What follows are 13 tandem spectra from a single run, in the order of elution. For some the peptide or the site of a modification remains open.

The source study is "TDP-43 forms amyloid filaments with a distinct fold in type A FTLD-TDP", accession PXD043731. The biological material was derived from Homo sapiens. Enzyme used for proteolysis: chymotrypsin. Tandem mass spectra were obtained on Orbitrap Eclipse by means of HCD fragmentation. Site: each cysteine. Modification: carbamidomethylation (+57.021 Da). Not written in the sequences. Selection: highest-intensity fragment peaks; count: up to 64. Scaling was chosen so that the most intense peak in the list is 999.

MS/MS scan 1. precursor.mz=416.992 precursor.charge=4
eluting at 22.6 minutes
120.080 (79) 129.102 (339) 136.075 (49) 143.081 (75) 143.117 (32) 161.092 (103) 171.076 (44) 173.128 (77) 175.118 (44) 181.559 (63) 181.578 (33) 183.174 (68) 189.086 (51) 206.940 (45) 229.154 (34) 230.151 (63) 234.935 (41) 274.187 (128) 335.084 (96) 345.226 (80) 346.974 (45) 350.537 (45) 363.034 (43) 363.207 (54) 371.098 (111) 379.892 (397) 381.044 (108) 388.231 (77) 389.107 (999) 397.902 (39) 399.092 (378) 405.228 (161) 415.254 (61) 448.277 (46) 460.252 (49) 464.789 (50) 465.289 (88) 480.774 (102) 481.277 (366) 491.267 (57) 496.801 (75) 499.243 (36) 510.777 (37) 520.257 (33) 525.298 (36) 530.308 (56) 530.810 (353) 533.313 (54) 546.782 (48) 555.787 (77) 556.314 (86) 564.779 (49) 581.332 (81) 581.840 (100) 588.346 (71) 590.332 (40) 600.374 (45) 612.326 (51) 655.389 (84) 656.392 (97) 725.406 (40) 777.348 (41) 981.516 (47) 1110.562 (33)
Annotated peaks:
y3 +GRL: 345.226
y4 +D: 460.252
y5 +K: 588.346
y6 +H: 725.406
y6++: 363.207
y10: 981.516
y10++: 491.267
y11 +E: 1110.562
y11++: 555.787
y12++ +I: 612.326
y11-H2O++: 546.782
b11-H2O++: 530.308
a2: 173.128
Top candidate: VTKIIEGGAAHKDGRL
P(correct): 0.90
Competing matches: none found
Species: Homo sapiens
Observed mass: 1663.939 Da

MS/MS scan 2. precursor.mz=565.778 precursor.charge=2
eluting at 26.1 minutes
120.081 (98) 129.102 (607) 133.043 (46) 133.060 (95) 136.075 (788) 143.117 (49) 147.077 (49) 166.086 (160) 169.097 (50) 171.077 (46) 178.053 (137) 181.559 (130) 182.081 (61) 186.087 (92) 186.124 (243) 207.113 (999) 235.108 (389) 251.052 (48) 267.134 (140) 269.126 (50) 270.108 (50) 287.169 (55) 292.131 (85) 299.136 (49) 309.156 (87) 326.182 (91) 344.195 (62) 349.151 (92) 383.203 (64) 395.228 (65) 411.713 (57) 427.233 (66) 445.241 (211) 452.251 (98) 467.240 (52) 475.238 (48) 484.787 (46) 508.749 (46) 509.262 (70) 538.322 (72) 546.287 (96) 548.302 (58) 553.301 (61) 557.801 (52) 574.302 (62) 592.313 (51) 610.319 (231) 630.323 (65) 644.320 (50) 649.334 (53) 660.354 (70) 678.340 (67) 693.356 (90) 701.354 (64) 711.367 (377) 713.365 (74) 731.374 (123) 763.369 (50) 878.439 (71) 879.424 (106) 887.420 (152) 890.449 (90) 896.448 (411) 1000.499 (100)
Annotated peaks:
y1 +F: 166.086
y2 +T: 267.134
y3 +K: 395.228
y4 +G: 452.251
y5 +T: 553.301
y6 +G: 610.319
y7 +T: 711.367
y9 +GQ: 896.448
b2 +AY: 235.108
b3 +G: 292.131
y6-H2O: 592.313
y7-H2O: 693.356
y9-H2O: 878.439
y9-NH3: 879.424
a2: 207.113
GQ internal: 186.087
GK internal: 186.124
TGK internal: 287.169
GTGK internal: 344.195
YGQ internal: 349.151
F immonium: 120.081
Y immonium: 136.075
Top candidate: AYGQTGTGKTF
P(correct): 0.99
Competing matches: none found
Observed mass: 1129.541 Da

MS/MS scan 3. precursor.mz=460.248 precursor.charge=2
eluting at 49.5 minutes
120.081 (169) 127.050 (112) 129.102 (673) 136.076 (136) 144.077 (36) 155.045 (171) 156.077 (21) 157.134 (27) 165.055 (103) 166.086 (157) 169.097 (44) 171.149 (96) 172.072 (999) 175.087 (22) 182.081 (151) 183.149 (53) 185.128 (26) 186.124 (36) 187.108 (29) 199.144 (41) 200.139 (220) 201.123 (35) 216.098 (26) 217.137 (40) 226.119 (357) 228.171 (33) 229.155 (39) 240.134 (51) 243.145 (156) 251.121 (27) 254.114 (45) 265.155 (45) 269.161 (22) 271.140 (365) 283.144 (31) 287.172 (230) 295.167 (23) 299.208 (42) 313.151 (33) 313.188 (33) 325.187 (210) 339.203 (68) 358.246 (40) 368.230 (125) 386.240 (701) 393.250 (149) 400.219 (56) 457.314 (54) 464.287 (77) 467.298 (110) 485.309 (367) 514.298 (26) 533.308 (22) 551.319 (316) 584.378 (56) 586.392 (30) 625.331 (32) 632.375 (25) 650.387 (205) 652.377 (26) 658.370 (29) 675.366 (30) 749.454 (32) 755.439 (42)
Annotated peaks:
y1 +Y: 182.081
y2 +L: 295.167
b2 +LA: 185.128
b3 +Q: 313.188
b4 +S: 400.219
b6 +PQ: 625.331
a2: 157.134
Y immonium: 136.076
Top candidate: LAQSPQLY
P(correct): 0.80
Competing matches: KVASVDPGF (0.15)
More than one peptide fits the precursor and some of the fragments.
Observed mass: 918.481 Da
Likely also present: GNVVSAKVF, charge 2, m/z 460.76; its peaks: y1 166.086, b2 172.072, y2 265.155, b3 271.140, y3 393.250, y4 464.287, y5 551.319, y6 650.387, y7 749.454, b8 755.439

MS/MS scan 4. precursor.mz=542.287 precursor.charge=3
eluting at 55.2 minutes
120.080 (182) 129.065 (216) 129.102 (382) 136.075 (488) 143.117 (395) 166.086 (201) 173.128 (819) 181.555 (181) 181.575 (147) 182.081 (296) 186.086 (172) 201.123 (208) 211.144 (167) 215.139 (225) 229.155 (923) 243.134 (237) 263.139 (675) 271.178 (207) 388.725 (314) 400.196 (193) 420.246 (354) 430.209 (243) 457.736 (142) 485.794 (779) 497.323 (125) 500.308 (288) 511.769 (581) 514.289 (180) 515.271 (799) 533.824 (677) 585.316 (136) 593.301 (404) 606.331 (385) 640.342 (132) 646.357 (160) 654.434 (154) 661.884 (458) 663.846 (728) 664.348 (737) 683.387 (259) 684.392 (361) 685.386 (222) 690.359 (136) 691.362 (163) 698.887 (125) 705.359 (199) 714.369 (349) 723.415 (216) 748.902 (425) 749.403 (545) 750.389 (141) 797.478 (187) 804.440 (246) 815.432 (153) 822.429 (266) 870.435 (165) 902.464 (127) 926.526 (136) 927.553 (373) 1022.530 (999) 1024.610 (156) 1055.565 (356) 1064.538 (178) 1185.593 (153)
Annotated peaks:
y1 +F: 166.086
y2 +P: 263.139
y3 +H: 400.196
y5 +KR: 684.392
y6 +I: 797.478
y7 +E: 926.526
y8 +E: 1055.565
y10++ +GV: 606.331
y11++ +D: 663.846
y13++ +GI: 748.902
b2 +GA: 129.065
b3 +G: 186.086
F immonium: 120.080
y11++ M+1: 664.348
y13++ M+1: 749.403
Top candidate: GAGIDGVEEIKRHPF
P(correct): 0.99
Competing matches: none found
Species: Homo sapiens
Observed mass: 1623.839 Da

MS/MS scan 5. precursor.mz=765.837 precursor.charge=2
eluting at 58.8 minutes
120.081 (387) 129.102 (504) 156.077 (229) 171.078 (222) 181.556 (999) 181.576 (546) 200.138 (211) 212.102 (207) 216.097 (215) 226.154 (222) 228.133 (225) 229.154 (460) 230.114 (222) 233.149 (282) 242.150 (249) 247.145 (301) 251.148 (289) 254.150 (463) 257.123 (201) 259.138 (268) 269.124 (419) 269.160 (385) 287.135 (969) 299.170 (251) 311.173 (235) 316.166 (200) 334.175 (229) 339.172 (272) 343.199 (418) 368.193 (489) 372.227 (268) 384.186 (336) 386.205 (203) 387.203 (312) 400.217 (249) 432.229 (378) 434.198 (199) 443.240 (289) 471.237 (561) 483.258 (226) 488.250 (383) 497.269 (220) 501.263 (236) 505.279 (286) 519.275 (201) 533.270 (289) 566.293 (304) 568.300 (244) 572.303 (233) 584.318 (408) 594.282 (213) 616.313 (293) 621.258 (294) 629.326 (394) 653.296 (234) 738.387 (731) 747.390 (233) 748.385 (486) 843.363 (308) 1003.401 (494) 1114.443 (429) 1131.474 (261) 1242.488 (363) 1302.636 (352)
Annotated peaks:
y2 +HL: 269.160
y3 +D: 384.186
y4 +I: 497.269
y5 +A: 568.300
y7 +CD: 843.363
y8 +C: 1003.401
b4: 400.217
y2-H2O: 251.148
y10-NH3: 1242.488
y10-H2O++: 621.258
b3-H2O: 254.150
Top candidate: GTIQQCCDAIDHL
P(correct): 0.99
Competing matches: none found
Species: Homo sapiens
Observed mass: 1529.659 Da

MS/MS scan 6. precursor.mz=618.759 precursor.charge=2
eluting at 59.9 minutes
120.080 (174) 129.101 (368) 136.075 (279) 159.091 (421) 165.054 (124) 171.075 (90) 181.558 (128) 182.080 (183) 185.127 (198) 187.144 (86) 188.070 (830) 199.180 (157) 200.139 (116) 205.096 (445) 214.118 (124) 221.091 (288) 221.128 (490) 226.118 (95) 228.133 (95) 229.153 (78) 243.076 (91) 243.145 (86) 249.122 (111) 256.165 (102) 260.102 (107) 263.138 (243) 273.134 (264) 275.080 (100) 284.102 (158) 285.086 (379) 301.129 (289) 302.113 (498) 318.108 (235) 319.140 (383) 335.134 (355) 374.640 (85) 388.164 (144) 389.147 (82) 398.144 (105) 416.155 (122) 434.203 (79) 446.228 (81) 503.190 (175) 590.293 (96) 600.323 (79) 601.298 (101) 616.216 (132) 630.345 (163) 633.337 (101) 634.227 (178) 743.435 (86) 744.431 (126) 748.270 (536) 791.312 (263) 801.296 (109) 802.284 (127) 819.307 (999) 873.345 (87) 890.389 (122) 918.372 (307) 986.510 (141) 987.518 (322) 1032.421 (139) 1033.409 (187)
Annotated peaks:
y1 +W: 205.096
y2 +N: 319.140
b2 +HY: 301.129
b3 +D: 416.155
b4 +S: 503.190
b5 +M: 634.227
b6 +N: 748.270
b6++: 374.640
b7 +A: 819.307
b8 +V: 918.372
b9 +N: 1032.421
y2-NH3: 302.113
b3-H2O: 398.144
b5-H2O: 616.216
b7-H2O: 801.296
b7-NH3: 802.284
a2: 273.134
a3: 388.164
a7: 791.312
VN internal: 214.118
Y immonium: 136.075
W immonium: 159.091
Top candidate: HYDSMNAVNW
P(correct): 0.99
Competing matches: none found
Species: Homo sapiens
Observed mass: 1235.503 Da

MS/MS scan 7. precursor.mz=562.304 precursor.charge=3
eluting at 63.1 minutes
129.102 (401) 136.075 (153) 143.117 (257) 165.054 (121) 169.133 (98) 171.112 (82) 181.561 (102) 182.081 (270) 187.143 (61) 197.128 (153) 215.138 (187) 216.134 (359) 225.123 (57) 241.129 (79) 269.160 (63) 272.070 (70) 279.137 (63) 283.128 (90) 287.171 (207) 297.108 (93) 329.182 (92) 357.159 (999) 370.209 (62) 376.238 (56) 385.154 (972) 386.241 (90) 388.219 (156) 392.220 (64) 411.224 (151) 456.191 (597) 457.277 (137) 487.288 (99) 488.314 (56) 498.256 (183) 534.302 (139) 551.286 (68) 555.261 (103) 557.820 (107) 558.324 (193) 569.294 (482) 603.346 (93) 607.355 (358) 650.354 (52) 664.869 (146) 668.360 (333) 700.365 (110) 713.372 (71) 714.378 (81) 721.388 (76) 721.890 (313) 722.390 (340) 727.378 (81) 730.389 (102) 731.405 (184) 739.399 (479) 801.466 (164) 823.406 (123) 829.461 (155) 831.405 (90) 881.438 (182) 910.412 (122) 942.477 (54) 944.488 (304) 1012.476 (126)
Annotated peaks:
y4: 488.314
y5 +D: 603.346
y6 +Q: 731.405
y9++ +RNI: 557.820
y10++ +V: 607.355
y11++ +D: 664.869
y12++ +N: 721.890
b6: 727.378
y6-NH3: 714.378
y12-NH3++: 713.372
b2-H2O: 225.123
b7-H2O: 823.406
a2: 215.138
a3: 329.182
y12++ M+1: 722.390
Top candidate: ELNDVRNIQDRSLL
P(correct): 0.99
Competing matches: none found
Species: Homo sapiens
Observed mass: 1683.890 Da

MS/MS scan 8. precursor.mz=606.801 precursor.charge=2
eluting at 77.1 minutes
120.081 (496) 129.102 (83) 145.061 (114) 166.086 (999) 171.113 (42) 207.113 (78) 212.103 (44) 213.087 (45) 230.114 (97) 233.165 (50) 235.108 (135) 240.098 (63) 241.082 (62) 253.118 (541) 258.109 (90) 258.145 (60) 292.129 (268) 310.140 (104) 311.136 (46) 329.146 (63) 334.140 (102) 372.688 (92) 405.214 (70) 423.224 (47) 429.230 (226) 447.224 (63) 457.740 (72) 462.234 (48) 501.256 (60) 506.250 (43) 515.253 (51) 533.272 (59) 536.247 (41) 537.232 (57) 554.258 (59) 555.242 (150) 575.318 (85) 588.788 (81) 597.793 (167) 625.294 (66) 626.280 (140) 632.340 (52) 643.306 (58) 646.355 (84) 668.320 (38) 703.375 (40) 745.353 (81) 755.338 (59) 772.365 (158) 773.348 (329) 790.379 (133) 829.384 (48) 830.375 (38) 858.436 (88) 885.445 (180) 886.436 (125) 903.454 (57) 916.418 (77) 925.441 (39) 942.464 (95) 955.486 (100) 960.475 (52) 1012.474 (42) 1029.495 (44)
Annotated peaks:
y1 +F: 166.086
y2 +S: 253.118
y3 +G: 310.140
y4 +L: 423.224
y9: 955.486
b2 +QE: 258.109
b3 +A: 329.146
b6 +KDA: 643.306
b7 +F: 790.379
b8 +L: 903.454
b9 +G: 960.475
y2-H2O: 235.108
y3-H2O: 292.129
y4-H2O: 405.214
b2-H2O: 240.098
b2-NH3: 241.082
b3-H2O: 311.136
b5-H2O: 554.258
b5-NH3: 555.242
b6-H2O: 625.294
b6-NH3: 626.280
b7-H2O: 772.365
b7-NH3: 773.348
b8-H2O: 885.445
b8-NH3: 886.436
b9-H2O: 942.464
b10-H2O: 1029.495
b10-H2O++: 515.253
a2: 230.114
p-H2O++: 597.793
GS internal: 145.061
LG internal: 171.113
LGS internal: 258.145
DAF internal: 334.140
DAFL internal: 447.224
KDAF internal: 462.234
F immonium: 120.081
Top candidate: QEAKDAFLGSF
P(correct): 0.99
Competing matches: none found
Species: Bos taurus
Observed mass: 1211.587 Da

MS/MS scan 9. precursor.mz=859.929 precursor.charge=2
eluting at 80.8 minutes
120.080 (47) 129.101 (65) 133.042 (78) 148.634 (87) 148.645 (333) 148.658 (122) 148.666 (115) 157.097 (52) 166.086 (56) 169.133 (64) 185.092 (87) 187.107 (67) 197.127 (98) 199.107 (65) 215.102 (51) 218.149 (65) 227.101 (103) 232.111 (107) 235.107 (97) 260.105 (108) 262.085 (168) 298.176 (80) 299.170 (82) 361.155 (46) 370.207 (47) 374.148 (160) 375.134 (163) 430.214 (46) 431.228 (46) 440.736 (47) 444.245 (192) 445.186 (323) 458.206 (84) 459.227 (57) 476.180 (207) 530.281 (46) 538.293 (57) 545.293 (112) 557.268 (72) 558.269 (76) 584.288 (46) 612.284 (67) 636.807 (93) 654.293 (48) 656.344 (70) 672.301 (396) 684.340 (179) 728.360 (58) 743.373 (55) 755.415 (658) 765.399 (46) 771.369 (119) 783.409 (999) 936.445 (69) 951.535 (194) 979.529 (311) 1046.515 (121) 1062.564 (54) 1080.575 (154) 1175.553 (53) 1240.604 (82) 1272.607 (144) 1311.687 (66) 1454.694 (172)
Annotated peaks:
y1 +F: 166.086
y8: 936.445
b5: 459.227
b7 +PQ: 684.340
b8 +V: 783.409
b9++ +P: 440.736
b10 +V: 979.529
b11 +T: 1080.575
b12 +C: 1240.604
b14 +VD: 1454.694
y13-H2O++: 743.373
b8-H2O: 765.399
b11-H2O: 1062.564
a7: 656.344
a8: 755.415
a10: 951.535
PVT internal: 298.176
VTC internal: 361.155
CVD internal: 375.134
PVTC internal: 458.206
TCVD internal: 476.180
PVTCVD internal: 672.301
F immonium: 120.080
C(cam) immonium: 133.042
Top candidate: GTGRSPQVPVTCVDVF
P(correct): 0.99
Competing matches: none found
Species: Homo sapiens
Observed mass: 1717.843 Da

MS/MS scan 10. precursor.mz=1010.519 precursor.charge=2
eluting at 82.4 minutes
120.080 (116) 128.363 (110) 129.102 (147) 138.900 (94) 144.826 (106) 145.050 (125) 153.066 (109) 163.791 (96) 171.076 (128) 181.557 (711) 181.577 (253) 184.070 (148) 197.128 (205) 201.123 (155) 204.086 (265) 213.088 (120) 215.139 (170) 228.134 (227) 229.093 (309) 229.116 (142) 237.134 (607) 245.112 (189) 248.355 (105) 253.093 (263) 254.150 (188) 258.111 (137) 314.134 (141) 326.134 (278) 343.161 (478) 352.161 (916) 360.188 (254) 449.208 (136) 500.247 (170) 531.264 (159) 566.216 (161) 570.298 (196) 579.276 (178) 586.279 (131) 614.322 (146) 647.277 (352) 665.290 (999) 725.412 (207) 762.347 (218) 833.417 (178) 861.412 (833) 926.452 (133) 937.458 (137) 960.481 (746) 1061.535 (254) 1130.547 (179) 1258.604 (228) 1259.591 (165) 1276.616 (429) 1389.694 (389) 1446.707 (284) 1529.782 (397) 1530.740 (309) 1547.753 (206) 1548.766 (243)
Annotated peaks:
y3 +NNL: 360.188
b2 +VH: 237.134
b3 +D: 352.161
b4 +P: 449.208
b6 +SE: 665.290
b7 +P: 762.347
b8 +V: 861.412
b9 +V: 960.481
b10 +T: 1061.535
b10++: 531.264
b12 +SQ: 1276.616
b13 +L: 1389.694
b14 +G: 1446.707
b15 +T: 1547.753
y2-H2O: 228.134
y2-NH3: 229.116
y3-NH3: 343.161
y6-NH3: 614.322
b6-H2O: 647.277
b11-H2O: 1130.547
b12-H2O: 1258.604
b12-NH3: 1259.591
b15-H2O: 1529.782
b15-NH3: 1530.740
a8: 833.417
PV internal: 197.128
VT internal: 201.123
DP internal: 213.088
TI internal: 215.139
NN internal: 229.093
HD internal: 253.093
PSE internal: 314.134
b15 M+1: 1548.766
Top candidate: VHDPSEPVVTSQLGTINNL
P(correct): 0.99
Competing matches: none found
Species: Homo sapiens
Observed mass: 2019.023 Da

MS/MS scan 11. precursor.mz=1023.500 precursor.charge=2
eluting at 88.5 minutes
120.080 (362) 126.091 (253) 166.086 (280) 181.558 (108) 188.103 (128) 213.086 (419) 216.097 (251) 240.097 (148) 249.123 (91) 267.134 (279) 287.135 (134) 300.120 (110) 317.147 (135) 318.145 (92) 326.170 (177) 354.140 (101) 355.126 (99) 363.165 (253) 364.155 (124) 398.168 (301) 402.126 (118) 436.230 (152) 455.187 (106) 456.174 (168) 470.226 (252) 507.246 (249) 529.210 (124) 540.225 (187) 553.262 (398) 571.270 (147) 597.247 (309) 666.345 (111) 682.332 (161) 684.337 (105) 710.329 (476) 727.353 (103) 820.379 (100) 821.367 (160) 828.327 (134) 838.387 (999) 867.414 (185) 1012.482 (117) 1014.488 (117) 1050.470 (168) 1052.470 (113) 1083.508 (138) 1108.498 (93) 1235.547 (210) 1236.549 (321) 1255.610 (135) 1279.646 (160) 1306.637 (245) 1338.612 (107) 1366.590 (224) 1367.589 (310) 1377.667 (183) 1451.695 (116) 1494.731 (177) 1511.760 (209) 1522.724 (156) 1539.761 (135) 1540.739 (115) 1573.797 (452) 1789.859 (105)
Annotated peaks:
y4: 507.246
y11: 1306.637
y12 +A: 1377.667
y14 +PV: 1573.797
y16 +DT: 1789.859
b11: 1255.610
b14 +VNA: 1539.761
b2-NH3: 240.097
b3-H2O: 354.140
b3-NH3: 355.126
b4-H2O: 455.187
b4-NH3: 456.174
b8-NH3: 820.379
b13-NH3: 1451.695
b14-NH3: 1522.724
b16-H2O++: 867.414
a14: 1511.760
p-H2O++: 1014.488
PDL internal: 326.170
NAPD internal: 398.168
F immonium: 120.080
Top candidate: QQDTPVAPRFDVNAPDLY
P(correct): 0.90
Competing matches: none found
Species: Homo sapiens
Observed mass: 2044.985 Da

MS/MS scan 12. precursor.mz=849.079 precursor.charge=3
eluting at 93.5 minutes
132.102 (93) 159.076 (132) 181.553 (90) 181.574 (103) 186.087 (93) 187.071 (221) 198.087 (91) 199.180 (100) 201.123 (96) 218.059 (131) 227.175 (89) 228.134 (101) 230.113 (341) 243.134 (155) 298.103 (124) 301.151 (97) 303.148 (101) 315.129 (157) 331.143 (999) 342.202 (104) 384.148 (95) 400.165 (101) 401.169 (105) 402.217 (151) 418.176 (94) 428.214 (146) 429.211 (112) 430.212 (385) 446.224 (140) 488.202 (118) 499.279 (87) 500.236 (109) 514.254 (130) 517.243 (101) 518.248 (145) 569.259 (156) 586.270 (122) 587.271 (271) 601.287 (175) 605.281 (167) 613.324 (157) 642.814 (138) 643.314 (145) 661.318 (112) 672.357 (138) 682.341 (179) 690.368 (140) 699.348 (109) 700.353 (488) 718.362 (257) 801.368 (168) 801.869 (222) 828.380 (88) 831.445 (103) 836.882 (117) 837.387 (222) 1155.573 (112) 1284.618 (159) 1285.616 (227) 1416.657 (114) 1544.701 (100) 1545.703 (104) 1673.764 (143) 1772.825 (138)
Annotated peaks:
y1 +L: 132.102
y4 +QGE: 446.224
b2 +TQ: 230.113
b3 +A: 301.151
b4 +Q: 429.211
b10: 1155.573
b11 +E: 1284.618
b11++: 642.814
b13 +ME: 1544.701
b14++ +G: 801.368
b15++ +A: 836.882
y2-H2O: 243.134
y4-H2O: 428.214
b15-NH3++: 828.380
b11++ M+1: 643.314
b14++ M+1: 801.869
b15++ M+1: 837.387
b11 M+1: 1285.616
b13 M+1: 1545.703
Top candidate: TQAQLEERQAEMEGAVQSIQGEL
P(correct): 0.90
Competing matches: none found
Species: Homo sapiens
Observed mass: 2544.215 Da

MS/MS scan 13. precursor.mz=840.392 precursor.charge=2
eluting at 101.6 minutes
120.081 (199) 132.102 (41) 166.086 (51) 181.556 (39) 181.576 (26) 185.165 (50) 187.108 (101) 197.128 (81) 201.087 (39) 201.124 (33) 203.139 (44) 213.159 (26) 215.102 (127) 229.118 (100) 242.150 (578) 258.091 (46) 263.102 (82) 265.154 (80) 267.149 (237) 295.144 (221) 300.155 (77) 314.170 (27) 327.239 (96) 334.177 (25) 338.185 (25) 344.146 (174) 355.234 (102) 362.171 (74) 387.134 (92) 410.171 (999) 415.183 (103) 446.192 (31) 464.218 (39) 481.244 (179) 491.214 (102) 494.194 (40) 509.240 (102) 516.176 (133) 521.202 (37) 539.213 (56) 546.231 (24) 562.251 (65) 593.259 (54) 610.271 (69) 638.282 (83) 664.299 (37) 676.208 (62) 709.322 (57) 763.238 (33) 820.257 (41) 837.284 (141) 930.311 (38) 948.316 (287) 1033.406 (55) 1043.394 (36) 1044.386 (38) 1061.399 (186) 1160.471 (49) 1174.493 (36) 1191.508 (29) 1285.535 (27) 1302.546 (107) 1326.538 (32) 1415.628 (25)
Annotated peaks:
y1 +F: 166.086
y2 +V: 265.154
b3 +GAL: 242.150
b4 +L: 355.234
b11: 1174.493
b12 +Q: 1302.546
b13 +L: 1415.628
a4: 327.239
F immonium: 120.081
Top candidate: GALLPCEECSGQLVF
P(correct): 0.90
Competing matches: none found
Species: Homo sapiens
Observed mass: 1678.769 Da